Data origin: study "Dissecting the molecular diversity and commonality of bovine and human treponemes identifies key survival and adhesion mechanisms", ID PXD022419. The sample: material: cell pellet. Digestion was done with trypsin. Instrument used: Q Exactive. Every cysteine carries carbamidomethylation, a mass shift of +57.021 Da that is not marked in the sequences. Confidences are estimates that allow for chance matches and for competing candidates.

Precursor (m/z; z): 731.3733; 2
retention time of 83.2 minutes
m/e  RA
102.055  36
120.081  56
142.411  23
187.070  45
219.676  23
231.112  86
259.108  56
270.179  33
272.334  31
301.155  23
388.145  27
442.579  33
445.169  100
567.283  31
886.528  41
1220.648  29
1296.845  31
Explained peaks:
886.53 → y9
259.11 → b2
388.15 → b3
445.17 → b4
231.11 → a2
187.07 → internal EG
270.18 → internal AVV
102.06 → imm. E
120.08 → imm. F
Peptide matches:
#1 (-17.03)-QFEGMLSAAQAVVK (prob. 0.90)
PTMs: cyclisation to pyroglutamate on the N-terminus | Monoisotopic mass: 1460.7334 Da | Precursor error: -0.9 ppm | Explained intensity: 68%